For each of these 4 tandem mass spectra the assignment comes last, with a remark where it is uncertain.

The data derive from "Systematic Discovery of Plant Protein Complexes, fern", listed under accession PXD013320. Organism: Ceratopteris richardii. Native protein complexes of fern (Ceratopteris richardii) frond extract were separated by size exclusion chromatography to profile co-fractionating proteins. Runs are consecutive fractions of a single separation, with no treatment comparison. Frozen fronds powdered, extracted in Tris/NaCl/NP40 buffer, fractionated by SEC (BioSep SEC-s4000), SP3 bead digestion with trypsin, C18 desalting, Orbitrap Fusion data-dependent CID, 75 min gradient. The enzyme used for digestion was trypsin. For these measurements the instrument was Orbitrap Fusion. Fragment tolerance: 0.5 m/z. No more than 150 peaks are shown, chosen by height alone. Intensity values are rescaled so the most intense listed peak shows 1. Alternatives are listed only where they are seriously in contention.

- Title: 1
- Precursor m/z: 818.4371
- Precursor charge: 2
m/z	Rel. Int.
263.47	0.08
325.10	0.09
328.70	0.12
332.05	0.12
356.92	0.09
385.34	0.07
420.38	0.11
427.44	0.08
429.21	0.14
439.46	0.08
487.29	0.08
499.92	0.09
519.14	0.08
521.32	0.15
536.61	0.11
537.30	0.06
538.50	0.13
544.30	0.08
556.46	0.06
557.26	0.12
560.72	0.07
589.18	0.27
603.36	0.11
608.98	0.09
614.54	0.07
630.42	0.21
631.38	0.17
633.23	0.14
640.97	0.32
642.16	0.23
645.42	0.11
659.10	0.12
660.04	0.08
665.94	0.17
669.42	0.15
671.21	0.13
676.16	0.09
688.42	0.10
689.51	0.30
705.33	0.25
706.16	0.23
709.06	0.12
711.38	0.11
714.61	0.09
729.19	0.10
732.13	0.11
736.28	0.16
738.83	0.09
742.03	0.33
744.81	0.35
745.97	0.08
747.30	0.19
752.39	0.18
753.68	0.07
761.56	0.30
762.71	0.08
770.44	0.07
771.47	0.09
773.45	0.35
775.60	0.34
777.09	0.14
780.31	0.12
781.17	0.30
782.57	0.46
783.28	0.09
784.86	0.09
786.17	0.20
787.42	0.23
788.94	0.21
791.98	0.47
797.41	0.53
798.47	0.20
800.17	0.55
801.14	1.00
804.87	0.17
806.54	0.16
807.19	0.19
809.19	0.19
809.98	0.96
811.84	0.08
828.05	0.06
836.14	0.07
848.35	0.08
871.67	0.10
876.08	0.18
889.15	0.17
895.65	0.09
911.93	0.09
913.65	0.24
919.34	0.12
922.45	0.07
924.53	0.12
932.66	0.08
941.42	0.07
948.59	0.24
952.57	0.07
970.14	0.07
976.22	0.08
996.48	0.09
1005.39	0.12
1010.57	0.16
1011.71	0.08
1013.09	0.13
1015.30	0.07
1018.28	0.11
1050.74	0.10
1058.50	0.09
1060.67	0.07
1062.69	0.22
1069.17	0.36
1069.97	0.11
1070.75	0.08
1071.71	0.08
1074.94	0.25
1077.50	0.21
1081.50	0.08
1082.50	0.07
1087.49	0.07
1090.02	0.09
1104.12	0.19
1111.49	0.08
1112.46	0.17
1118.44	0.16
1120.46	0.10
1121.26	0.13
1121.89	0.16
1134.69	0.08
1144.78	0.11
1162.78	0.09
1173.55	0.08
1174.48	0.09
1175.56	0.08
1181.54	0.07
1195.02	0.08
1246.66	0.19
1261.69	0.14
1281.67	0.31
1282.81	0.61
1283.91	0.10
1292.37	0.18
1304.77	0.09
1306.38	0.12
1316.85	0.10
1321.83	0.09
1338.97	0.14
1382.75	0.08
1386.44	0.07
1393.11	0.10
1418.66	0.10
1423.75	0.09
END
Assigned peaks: nothing assigned
Call: no confident match

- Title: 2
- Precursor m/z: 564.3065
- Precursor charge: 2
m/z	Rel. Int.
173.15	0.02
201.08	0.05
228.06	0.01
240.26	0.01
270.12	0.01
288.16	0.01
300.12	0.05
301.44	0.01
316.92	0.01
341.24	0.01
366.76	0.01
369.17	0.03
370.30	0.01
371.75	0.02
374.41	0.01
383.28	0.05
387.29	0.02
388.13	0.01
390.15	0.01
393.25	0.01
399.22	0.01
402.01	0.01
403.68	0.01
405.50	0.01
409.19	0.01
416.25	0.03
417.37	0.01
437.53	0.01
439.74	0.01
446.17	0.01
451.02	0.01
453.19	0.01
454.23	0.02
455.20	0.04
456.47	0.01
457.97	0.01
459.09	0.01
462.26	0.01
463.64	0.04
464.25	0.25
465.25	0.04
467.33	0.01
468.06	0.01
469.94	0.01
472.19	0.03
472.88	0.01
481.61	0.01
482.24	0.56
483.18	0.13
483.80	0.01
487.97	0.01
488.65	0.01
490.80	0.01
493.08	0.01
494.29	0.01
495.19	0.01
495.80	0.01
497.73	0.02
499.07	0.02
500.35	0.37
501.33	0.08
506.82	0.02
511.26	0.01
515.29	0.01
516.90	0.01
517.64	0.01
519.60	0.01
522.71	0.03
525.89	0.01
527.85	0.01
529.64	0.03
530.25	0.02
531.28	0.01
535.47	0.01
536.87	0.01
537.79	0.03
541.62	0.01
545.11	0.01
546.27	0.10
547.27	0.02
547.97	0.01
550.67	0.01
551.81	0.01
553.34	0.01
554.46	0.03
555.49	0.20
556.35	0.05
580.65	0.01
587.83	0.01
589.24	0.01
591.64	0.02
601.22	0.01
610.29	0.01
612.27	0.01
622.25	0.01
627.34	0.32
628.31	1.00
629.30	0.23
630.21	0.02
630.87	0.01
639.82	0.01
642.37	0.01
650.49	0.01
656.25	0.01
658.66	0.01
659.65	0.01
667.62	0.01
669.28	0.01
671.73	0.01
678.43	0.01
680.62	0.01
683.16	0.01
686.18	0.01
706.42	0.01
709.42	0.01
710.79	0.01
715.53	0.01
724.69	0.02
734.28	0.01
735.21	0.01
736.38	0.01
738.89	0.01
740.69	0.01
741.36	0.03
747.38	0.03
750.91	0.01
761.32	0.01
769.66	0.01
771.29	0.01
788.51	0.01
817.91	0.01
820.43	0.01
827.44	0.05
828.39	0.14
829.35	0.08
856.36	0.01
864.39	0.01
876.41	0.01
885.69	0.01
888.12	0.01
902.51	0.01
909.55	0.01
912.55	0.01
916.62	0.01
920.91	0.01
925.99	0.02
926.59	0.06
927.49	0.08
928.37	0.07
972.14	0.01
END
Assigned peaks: nothing assigned
Call: unknown

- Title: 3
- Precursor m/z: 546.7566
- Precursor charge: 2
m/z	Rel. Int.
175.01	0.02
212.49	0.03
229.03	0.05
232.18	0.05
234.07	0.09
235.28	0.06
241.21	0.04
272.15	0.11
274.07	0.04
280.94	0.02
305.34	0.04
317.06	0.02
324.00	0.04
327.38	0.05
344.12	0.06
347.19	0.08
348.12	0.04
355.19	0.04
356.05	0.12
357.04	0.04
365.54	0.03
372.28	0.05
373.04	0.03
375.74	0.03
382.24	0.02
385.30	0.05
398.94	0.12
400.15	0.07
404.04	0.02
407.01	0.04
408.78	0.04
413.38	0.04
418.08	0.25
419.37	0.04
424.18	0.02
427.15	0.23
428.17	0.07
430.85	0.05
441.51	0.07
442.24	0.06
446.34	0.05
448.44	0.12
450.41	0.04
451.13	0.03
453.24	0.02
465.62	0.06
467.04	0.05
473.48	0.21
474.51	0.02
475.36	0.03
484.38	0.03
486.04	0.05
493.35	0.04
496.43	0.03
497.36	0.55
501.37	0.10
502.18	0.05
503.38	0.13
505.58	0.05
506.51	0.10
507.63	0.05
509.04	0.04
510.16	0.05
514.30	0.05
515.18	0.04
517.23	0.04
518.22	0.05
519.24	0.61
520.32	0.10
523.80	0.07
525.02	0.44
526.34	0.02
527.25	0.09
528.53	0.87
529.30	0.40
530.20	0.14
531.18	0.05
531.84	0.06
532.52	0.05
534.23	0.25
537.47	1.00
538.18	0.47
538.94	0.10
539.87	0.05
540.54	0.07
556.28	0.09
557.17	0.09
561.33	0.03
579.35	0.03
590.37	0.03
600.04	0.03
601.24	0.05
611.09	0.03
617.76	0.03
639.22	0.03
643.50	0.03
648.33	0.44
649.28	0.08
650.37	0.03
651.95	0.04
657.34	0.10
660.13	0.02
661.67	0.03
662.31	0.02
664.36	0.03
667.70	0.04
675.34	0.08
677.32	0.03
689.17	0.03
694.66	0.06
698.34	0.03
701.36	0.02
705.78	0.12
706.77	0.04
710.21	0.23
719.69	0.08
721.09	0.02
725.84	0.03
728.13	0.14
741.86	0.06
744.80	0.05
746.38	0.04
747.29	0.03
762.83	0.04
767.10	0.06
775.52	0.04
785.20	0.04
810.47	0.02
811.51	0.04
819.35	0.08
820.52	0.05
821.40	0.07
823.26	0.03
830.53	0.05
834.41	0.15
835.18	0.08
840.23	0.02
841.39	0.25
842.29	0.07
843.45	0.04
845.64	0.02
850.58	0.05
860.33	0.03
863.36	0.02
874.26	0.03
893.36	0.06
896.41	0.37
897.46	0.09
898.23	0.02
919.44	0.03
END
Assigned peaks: {"234.07": "y2", "347.19": "y3", "418.08": "y4", "519.24": "y5", "648.33": "y6", "834.41": "y8", "675.34": "b6", "356.05": "b3-H2O", "427.15": "b4-H2O", "556.28": "b5-H2O", "657.34": "b6-H2O", "728.13": "b7-H2O", "841.39": "b8-H2O", "537.47": "precursor-H2O++", "357.04": "b3-H2O isotope", "428.17": "b4-H2O isotope", "520.32": "y5 isotope", "649.28": "y6 isotope", "842.29": "b8-H2O isotope"}
Call: EEDAETALSK
Certainty: 0.99
PTMs: none | Precursor error: +0.4 ppm | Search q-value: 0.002 | Order not shown by the fragments: D3-A4, S9-K10

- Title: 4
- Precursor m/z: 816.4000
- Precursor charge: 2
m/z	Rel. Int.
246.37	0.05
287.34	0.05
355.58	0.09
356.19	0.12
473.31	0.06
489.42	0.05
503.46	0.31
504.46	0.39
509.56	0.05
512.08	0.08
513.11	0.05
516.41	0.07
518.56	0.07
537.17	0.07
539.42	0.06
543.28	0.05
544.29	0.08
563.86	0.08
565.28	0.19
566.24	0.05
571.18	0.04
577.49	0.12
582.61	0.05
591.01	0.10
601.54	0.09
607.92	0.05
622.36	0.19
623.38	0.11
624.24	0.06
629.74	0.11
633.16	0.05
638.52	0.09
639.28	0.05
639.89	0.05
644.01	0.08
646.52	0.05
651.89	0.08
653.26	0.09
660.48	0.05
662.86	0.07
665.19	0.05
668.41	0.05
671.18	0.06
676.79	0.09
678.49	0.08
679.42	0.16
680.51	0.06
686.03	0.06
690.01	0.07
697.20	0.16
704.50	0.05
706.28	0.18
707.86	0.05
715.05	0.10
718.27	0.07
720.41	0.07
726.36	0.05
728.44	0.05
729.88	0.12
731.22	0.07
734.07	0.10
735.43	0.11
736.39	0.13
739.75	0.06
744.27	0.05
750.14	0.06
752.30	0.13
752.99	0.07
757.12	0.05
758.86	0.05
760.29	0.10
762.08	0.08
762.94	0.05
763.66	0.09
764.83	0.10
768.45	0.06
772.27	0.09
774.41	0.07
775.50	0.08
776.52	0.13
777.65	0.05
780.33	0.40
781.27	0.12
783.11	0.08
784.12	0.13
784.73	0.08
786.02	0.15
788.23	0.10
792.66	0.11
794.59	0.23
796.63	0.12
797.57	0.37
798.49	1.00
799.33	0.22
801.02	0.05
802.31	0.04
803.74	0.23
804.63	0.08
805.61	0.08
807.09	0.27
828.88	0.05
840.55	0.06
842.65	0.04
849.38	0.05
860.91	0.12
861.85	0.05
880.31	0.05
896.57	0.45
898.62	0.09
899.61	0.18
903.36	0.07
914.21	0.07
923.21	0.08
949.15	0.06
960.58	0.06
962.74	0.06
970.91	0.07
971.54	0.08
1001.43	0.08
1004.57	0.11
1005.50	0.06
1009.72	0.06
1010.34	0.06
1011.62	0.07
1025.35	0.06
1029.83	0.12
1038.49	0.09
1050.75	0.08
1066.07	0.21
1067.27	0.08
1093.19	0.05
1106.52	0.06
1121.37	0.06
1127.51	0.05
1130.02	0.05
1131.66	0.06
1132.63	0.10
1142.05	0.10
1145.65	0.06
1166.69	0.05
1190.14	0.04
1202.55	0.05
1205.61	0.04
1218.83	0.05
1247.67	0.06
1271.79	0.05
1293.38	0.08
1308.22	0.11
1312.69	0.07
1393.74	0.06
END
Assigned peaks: nothing assigned
Call: no peptide assigned